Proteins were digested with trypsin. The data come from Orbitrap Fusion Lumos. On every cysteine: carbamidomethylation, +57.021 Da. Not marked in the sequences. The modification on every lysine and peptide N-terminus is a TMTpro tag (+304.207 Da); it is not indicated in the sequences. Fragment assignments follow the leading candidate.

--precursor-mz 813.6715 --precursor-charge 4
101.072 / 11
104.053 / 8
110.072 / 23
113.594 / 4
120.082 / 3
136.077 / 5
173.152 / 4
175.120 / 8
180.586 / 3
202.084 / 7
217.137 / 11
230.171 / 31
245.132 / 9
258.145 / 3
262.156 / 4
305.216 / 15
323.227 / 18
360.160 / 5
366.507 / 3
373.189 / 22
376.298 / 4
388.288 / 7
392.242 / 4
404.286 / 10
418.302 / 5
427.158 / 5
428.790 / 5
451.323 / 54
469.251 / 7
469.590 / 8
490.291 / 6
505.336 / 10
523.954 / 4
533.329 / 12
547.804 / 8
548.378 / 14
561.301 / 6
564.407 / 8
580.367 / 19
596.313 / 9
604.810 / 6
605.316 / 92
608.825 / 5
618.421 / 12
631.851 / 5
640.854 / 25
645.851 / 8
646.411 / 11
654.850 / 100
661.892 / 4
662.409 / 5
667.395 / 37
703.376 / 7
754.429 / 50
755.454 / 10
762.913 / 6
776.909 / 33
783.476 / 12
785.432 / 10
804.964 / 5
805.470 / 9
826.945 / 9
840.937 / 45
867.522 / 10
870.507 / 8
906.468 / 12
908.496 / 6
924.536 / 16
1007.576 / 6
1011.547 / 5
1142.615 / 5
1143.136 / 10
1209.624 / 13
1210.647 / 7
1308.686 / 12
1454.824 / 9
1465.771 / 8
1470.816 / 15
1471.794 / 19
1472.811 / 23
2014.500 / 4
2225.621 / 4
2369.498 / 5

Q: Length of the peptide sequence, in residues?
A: 24 residues in total.

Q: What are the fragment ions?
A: 654.850 is b9 2+, 605.316 is b8 2+, 451.323 is y1, 754.429 is y4, 840.937 is b12 2+, 667.395 is y3, 776.909 is b11 2+, 110.072 is Imm-H, 373.189 is int(PFQ), 580.367 is y2, 924.536 is y6, 305.216 is intact tag, 1209.624 is b8, 1308.686 is b9, 783.476 is b4, 533.329 is b2, 618.421 is a3, 906.468 is b13 2+, 646.411 is b3, 101.072 is Imm-Q, 217.137 is int(PF-CO), 404.286 is b1, 505.336 is a2, 867.522 is y5, 596.313 is b8-H2O 2+, 245.132 is int(PF), 645.851 is b9-H2O 2+, 469.590 is b10 3+ isotope, 870.507 is b5, 104.053 is Imm-M, 547.804 is b7 2+, 202.084 is int(SN), 703.376 is b10 2+, 469.251 is b10 3+, 1007.576 is b6, 360.160 is int(MLD), 427.158 is int(SHSD), 392.242 is b4 2+, 120.082 is Imm-F, 258.145 is int(SGL)

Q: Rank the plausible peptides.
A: VELHSHSDVPFQMLDSNSGLSSEK
Confidence in the match: confident, 99%

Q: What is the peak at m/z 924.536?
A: m/z 924.536 corresponds to y6, i.e. the last 6 residues (GLSSEK), charge 1+.

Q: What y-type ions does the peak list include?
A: y1, y2, y3, y4, y5 and y6.